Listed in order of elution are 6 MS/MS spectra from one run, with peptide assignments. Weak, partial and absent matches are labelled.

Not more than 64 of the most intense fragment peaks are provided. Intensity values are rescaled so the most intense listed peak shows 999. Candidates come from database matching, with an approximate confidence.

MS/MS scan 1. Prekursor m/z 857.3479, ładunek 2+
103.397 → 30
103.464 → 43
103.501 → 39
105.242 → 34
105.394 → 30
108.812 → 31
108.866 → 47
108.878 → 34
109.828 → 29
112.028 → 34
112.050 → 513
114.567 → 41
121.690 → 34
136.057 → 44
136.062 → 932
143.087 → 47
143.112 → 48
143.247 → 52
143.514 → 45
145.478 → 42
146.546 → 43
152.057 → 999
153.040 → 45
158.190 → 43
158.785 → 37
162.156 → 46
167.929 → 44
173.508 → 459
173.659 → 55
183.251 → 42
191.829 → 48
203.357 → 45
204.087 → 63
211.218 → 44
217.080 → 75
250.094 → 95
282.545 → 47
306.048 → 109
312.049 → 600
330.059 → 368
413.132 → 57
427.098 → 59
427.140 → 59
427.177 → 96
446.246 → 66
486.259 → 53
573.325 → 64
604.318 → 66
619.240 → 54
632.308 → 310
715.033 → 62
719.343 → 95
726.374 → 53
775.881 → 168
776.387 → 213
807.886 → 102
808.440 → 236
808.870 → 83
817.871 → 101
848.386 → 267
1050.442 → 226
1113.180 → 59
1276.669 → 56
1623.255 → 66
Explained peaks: b2 +[TMT6plex]-TD (446.25); b4 +AD (632.31); b5 +S (719.34); b6 +E (848.39); b8 +SD (1050.44); y2-NH3 (217.08); a4 (604.32)
Peptide call: [TMT6plex]-TDADSESDNSDNNT, probability 65%; alternatively something unlisted, probability 35%

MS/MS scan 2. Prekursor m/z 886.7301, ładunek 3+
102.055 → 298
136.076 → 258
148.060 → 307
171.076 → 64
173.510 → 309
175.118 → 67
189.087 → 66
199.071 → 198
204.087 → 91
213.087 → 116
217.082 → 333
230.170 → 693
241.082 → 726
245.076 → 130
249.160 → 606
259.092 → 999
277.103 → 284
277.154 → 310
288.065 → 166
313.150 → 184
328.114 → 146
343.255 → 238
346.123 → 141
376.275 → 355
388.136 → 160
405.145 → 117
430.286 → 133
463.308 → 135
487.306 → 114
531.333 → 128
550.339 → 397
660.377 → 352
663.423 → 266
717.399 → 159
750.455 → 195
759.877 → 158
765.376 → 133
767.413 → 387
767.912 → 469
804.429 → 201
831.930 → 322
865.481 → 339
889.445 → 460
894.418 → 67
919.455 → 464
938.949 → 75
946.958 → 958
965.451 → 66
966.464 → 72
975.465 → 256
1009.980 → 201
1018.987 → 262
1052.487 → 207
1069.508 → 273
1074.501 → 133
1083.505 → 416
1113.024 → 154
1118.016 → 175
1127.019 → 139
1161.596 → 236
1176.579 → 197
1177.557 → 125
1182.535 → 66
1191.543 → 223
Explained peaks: y1 +E (148.06); y2 +E (277.10); b1 +[TMT6plex]-L (343.26); b2 +S (430.29); b3 +T (531.33); b4 +E (660.38); b5 +G (717.40); b6 +S (804.43); b7 +D (919.46); b10++ +QEK[TMT6plex] (767.41); b11++ +E (831.93); b12++ +D (889.45); b13++ +D (946.96); b14++ +G (975.47); b15++ +S (1018.99); b16++ +E (1083.51); b17++ +S (1127.02); b18++ +E (1191.54); y2-H2O (259.09); y3-H2O (388.14); b14-H2O++ (966.46); b15-H2O++ (1009.98); b16-H2O++ (1074.50); b17-H2O++ (1118.02); b18-H2O++ (1182.54); int ST-H2O (171.08); int ST (189.09); int SE-H2O (199.07); int SE (217.08); int ED (245.08); int ESE-H2O (328.11); int ESE (346.12); int EK[TMT6plex] (487.31); immonium E (102.06); intact tag (230.17); b10++ isotope (767.91)
Peptide call: [TMT6plex]-LSTEGSDQEK[TMT6plex]EDDGSESEEE, probability 99%
Molecular formula: C100[13C]8H170N24[15N]2O51; Error: -1.2 ppm; Intensity explained: 62%

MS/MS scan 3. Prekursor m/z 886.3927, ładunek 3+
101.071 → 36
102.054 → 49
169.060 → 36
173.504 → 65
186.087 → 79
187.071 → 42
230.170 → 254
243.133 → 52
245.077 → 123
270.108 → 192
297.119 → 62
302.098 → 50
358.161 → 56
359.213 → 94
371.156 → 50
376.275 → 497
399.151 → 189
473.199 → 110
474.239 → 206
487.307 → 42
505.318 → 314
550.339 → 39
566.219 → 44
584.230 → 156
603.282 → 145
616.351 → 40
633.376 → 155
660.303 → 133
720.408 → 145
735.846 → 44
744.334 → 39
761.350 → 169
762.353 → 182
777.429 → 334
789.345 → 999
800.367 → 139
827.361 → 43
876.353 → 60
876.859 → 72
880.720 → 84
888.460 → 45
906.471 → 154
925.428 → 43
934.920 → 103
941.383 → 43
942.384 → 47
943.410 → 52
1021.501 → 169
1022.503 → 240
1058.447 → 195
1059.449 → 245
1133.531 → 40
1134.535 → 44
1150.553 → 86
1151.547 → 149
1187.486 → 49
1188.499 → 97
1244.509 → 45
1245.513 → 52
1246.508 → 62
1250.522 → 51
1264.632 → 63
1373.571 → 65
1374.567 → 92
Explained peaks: y1 +K[TMT6plex] (376.28); y2 +E (505.32); y3 +Q (633.38); y4 +S (720.41); y5 +G (777.43); y6 +E (906.47); y7 +D (1021.50); y11++ (735.85); y12++ +E (800.37); y15++ +PGD (934.92); b1 +[TMT6plex]-E (359.21); b2 +D (474.24); b3 +E (603.28); b4 +G (660.30); b5 +E (789.35); b8 +PGD (1058.45); b9 +E (1187.49); b10 +G (1244.51); y2-H2O (487.31); y3-NH3 (616.35); y6-H2O (888.46); a5 (761.35); precursor-NH3+++ (880.72); int EG-H2O (169.06); int GQ (186.09); int EG (187.07); int DE (245.08); int PGD (270.11); int DEG (302.10); int EPGD (399.15); int PGDEGQ (584.23); immonium Q (101.07); immonium E (102.05); intact tag (230.17); b8 isotope (1059.45); b10 isotope (1245.51); b10 2nd isotope (1246.51)
Peptide call: [TMT6plex]-EDEGEPGDEGQLEDEGSQEK[TMT6plex], carrying a sodium ion in place of a proton (+21.982 Da) at an undetermined site, probability 90%

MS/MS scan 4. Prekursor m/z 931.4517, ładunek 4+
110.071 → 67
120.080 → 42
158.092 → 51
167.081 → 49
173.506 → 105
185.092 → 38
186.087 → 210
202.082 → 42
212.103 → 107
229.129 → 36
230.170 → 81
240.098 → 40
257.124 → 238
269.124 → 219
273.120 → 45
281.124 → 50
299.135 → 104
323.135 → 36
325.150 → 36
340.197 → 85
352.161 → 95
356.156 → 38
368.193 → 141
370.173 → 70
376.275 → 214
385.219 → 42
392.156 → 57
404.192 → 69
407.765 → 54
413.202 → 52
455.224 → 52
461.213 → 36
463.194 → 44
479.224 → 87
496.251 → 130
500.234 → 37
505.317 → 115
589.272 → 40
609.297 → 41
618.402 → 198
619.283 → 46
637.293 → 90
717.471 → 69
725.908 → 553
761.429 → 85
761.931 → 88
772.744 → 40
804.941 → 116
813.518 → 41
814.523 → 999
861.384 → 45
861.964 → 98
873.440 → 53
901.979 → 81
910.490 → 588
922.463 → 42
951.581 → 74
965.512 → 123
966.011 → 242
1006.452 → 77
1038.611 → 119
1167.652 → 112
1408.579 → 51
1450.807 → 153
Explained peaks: y1 +K[TMT6plex] (376.28); y2 +E (505.32); y3 +L (618.40); y4 +V (717.47); y5 +P (814.52); y5++ (407.77); y6 +H (951.58); y7 +S (1038.61); y8 +E (1167.65); y11 +PSV (1450.81); y11++ (725.91); y12++ +A (761.43); y13++ +S (804.94); y14++ +N (861.96); y15++ +P (910.49); b2 +NA (186.09); b3 +A (257.12); b4 +F (404.19); b5 +G (461.21); b6 +Q (589.27); b10 (861.38); b16 (1408.58); y15-NH3++ (901.98); y16-H2O++ (965.51); y16-NH3++ (966.01); b3-NH3 (240.10); a2 (158.09); a3 (229.13); int SP-H2O (167.08); int SP (185.09); int SN (202.08); int PN (212.10); int PGN (269.12); int GQS (273.12); int NSP-H2O (281.12); int NSP (299.14); int NSPG (356.16); int PGNV (368.19); int PNSA (370.17); int PSVE (413.20); int PGNVQ (496.25); int PSVES (500.23); int PSVESH (637.29); immonium H (110.07); immonium F (120.08); intact tag (230.17); y12++ isotope (761.93)
Peptide call: NAAFGQSGGAGSDSNSPGNVQPNSAPSVESHPVLEK[TMT6plex], probability 99%
Molecular formula: C153[13C]4H245N46[15N]O58; Error: +0.2 ppm; Intensity explained: 87%

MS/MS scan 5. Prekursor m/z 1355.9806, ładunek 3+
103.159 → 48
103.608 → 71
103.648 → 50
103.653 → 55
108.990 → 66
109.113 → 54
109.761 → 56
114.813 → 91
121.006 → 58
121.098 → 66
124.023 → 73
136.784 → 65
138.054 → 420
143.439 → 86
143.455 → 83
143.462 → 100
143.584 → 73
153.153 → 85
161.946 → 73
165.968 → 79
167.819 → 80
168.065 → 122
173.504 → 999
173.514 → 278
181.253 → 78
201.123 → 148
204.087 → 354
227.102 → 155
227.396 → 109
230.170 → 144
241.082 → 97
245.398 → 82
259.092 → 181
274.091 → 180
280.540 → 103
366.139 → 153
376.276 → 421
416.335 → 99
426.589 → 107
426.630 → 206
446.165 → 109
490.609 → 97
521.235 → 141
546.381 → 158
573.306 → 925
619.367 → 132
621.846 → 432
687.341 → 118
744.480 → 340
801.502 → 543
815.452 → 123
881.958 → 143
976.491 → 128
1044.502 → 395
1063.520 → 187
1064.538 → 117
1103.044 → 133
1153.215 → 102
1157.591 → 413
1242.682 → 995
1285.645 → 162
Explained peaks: y1 +K[TMT6plex] (376.28); y3 +GL (546.38); y5 +PT (744.48); y6 +G (801.50); y10 (1242.68); y10++ (621.85); b3 +[TMT6plex]-EVD (573.31); b8 (1044.50); b9 +L (1157.59); b10 +Q (1285.65); y19-H3PO4++ (1063.52); int SL (201.12); int PE (227.10); intact tag (230.17)
Peptide call: [TMT6plex]-EVDPSTGELQSLQMPES[Phospho]EGPSSLDPSQEGPTGLK[TMT6plex] at M+1, probability 25%; alternatively [TMT6plex]-EVDPSTGELQS[Phospho]LQMPESEGPSSLDPSQEGPTGLK[TMT6plex] at M+1, probability 25%; alternatively [TMT6plex]-EVDPSTGELQSLQMPESEGPSS[Phospho]LDPSQEGPTGLK[TMT6plex] at M+1, probability 20%; alternatively [TMT6plex]-EVDPSTGELQSLQMPESEGPS[Phospho]SLDPSQEGPTGLK[TMT6plex] at M+1, probability 20%
These differ only in where the modification sits.

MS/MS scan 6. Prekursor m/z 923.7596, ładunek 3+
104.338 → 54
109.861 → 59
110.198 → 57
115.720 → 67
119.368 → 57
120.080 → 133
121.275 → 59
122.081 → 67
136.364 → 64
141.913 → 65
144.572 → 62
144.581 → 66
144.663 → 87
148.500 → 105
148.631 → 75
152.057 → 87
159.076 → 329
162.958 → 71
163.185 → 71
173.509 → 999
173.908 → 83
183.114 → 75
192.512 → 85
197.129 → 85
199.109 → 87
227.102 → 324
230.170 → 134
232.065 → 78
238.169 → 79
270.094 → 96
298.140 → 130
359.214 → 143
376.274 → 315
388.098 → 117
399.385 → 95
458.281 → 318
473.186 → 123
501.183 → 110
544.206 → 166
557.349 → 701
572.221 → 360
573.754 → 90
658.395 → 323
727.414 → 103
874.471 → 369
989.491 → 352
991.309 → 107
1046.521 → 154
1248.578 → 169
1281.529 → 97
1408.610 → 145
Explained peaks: b1 +[TMT6plex]-E (359.21); b2 +V (458.28); b3 +V (557.35); b4 +T (658.40); b6 +SE (874.47); b7 +D (989.49); b8 +G (1046.52); b10 +SD (1248.58); b11 +C[Carbamidomethyl] (1408.61); y2-H2O (159.08); b5-H2O (727.41); int PEA (298.14); int PEAMD (544.21); intact tag (230.17)
Peptide call: [TMT6plex]-EVVTSEDGSDC[Carbamidomethyl]PEAMDLGTLSGIGT, probability 90%
Molecular formula: C110[13C]4H186N27[15N]O47S2; Error: -0.1 ppm; Intensity explained: 43%

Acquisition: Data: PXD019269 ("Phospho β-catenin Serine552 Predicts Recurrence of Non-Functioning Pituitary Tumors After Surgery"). The sample is from Homo sapiens. SDS lysis of frozen tumour tissue, pooling per subgroup, trypsin digestion, TMT 4-plex labelling, basic pH RP fractionation into 12 fractions, TiO2 phosphopeptide enrichment; nanoLC-MS/MS on Orbitrap Fusion/Velos, HCD, data-dependent. Digestion of the proteins employed trypsin. Fragmentation = HCD.